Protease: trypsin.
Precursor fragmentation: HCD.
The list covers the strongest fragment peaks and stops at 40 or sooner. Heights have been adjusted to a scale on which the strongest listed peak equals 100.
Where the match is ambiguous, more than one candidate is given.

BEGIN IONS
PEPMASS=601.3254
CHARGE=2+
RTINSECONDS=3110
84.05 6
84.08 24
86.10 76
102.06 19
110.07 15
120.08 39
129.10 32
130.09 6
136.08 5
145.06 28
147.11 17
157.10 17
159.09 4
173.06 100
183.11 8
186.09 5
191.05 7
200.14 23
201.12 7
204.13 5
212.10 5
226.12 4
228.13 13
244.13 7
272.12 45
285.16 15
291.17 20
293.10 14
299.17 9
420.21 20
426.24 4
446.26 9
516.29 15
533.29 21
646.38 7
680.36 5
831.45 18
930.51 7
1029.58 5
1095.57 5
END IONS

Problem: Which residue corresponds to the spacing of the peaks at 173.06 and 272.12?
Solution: Gap of 99.06 observed, consistent with residue mass 99.07 for valine (V).

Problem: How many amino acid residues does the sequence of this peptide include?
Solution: 11 amino acid residues.

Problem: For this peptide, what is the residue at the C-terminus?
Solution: K, that is, lysine.

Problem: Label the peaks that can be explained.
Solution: 147.11 [y1 +K], 204.13 [y2 +G], 291.17 [y3 +S], 420.21 [y4 +E], 533.29 [y5 +I], 646.38 [y6 +I], 831.45 [y8 +NA], 173.06 [b1 +(+43.01)-E], 272.12 [b2 +V], 129.10 [y1-18], 130.09 [y1-17], 145.06 [a1], 244.13 [a2], 186.09 [int NA], 285.16 [int VNA], 299.17 [int NAI], 84.05 [immonium E-18], 84.08 [immonium K-17], 86.10 [immonium L/I], 102.06 [immonium E]

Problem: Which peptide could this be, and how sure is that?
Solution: (+43.01)-EVVNAIIESGK (99%)

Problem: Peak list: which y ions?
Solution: y1, y2, y3, y4, y5, y6 and y8.

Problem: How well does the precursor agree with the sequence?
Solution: The expected m/z is 601.3248, making the error +1.0 ppm.